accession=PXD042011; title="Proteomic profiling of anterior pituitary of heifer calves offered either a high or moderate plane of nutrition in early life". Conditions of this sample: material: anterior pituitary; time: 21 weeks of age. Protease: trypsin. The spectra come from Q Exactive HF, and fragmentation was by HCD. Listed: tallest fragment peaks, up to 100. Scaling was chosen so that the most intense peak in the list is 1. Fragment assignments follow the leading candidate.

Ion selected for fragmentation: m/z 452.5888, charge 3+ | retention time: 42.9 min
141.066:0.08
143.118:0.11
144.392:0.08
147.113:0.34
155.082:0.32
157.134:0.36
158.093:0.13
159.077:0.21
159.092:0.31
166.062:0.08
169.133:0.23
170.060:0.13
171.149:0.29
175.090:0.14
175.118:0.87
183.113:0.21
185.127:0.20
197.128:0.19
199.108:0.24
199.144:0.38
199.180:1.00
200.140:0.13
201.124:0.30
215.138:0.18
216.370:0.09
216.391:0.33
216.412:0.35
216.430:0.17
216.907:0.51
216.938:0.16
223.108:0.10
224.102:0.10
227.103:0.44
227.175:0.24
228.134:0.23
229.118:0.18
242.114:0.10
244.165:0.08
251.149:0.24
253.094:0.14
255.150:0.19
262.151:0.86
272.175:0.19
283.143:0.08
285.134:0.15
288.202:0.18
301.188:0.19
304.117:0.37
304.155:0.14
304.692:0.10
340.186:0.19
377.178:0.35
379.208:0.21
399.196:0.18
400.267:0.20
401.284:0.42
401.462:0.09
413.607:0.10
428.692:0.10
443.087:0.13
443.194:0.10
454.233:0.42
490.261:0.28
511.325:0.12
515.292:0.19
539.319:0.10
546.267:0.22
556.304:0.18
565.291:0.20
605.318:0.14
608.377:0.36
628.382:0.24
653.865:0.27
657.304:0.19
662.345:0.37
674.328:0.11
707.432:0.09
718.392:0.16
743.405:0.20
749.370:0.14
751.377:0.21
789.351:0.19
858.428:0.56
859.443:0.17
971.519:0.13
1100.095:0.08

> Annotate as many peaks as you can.
y_1 147.113
a_2 199.180
b_2 227.175
y_2 244.165
y_3 400.267
y_4 515.292
y_10²⁺ 565.291
b_11²⁺ 605.318
y_5 628.382
y_6 743.405
y_7 858.428
y_8 971.519

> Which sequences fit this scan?
LLSAIDDIDRPK
Match confidence: 0.99
Other contenders: none

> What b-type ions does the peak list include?
b2 and b11.

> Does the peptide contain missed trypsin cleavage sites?
No site was missed.